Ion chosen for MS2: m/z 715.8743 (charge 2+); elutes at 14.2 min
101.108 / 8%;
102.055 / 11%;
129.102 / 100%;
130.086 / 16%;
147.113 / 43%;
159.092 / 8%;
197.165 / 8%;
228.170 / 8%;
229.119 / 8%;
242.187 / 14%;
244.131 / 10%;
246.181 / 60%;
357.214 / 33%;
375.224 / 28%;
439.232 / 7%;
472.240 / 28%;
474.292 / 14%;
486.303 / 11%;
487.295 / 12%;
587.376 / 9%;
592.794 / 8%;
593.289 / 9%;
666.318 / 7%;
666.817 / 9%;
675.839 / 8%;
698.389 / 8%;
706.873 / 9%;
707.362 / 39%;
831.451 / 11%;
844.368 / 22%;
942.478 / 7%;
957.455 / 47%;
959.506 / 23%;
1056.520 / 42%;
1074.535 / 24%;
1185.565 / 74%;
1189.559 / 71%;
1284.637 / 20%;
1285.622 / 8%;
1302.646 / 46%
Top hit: KLDDQDELVEVK - almost certain, 99%
Monoisotopic mass: 1429.7300 Da; Precursor mass error: +2.8 ppm; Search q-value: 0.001; From protein: DNA gyrase subunit A (gyrA, A0A1M6D0Y0); Residues: 641-652; Cleavage: one end was not made by the enzyme
Peak identities: 101.11 is a1; 102.06 is immonium E; 129.10 is y1-H2O; 130.09 is y1-NH3; 147.11 is y1; 228.17 is y2-H2O; 229.12 is LD internal; 242.19 is b2; 246.18 is y2; 357.21 is b3; 375.22 is y3; 472.24 is b4; 474.29 is y4; 587.38 is y5; 593.29 is b10^2+; 706.87 is parent-H2O^2+; 707.36 is parent-NH3^2+; 831.45 is y7; 844.37 is b7; 942.48 is y8-NH3; 957.46 is b8; 959.51 is y8; 1056.52 is b9; 1074.54 is y9; 1185.57 is b10; 1189.56 is y10; 1284.64 is b11; 1285.62 is y11-NH3; 1302.65 is y11

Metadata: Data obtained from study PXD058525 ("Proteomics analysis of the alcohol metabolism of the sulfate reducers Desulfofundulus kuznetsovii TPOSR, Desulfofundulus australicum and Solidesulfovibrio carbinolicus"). Enzymatic digestion was performed using trypsin. Spectra were acquired by HCD fragmentation; the instrument was Orbitrap Exploris 480.